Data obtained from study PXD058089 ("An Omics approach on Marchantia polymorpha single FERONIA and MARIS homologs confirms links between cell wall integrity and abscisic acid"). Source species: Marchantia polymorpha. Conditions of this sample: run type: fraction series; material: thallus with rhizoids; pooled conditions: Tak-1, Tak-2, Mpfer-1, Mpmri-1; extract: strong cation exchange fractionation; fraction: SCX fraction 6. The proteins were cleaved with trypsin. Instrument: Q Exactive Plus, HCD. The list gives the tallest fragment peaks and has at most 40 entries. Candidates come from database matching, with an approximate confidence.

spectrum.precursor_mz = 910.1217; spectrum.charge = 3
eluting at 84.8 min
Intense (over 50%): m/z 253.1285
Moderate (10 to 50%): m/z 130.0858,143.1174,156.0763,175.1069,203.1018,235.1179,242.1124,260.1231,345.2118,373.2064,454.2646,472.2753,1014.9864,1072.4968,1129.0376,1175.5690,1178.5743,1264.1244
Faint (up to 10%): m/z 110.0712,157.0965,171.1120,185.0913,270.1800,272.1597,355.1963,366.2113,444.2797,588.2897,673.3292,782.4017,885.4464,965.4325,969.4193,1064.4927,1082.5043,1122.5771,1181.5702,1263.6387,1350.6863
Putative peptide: TTGIVLDSGDGVTHTVPIYEGYSLPH, probability 0.99
Mods: none
Formula: C122H186N30O41
Calculated mass: 2727.3392 Da
Precursor mass error: +1.5 ppm
Intensity explained: 87%
Bonds covered: 13 of 25
Stretches of unproven order: S8-D10, G11-V16, P17-I18, Y19-E20, G21-S23
Identified fragments: imm(H) (110.0712), int GI-CO (143.1174), y1 (156.0763), int GV (157.0965), int GI (171.1120), a2 (175.1069), b2-H2O (185.0913), b2 (203.1018), y2-H2O (235.1179), b3-H2O (242.1124), y2 (253.1285), b3 (260.1231), int GIV (270.1800), int TGI (272.1597), a4 (345.2118), b4-H2O (355.1963), y3 (366.2113), b4 (373.2064), a5 (444.2797), b5-H2O (454.2646), b5 (472.2753), y10^2 (588.2897), y6 (673.3292), y16^2 (885.4464), y8 (965.4325), y19^2 (1014.9864), y20^2 (1072.4968), y21^2 (1129.0376), y10 (1175.5690), y22^2 (1178.5743)